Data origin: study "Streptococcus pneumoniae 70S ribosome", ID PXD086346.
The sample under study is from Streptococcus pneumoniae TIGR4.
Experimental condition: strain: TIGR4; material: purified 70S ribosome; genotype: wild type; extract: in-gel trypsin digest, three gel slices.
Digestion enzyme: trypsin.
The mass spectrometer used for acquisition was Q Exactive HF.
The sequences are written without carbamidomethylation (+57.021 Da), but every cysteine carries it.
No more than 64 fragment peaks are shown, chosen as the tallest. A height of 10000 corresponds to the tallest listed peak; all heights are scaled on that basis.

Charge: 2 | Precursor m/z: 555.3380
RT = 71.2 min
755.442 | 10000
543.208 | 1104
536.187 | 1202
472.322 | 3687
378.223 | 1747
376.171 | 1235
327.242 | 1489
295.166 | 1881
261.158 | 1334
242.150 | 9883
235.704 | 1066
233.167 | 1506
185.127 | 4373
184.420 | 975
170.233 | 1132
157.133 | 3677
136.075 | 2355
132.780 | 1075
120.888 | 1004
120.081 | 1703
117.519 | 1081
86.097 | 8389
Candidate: IAGLPADLLAR (confidence 0.90)
Calculated monoisotopic mass: 1108.6604 Da
Matched intensity: 67%
Backbone bonds with an ion: 4 of 10
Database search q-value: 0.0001
Protein: DNA mismatch repair protein HexA (hexA, P0A3R3)
Location: 766-776
Precursor neutral mass: 1108.661 Da
Assignments: y4 at 472.322, y7 at 755.442, y7(2+) at 378.223, b2 at 185.127, b3 at 242.150, a2 at 157.133, immonium L/I at 86.097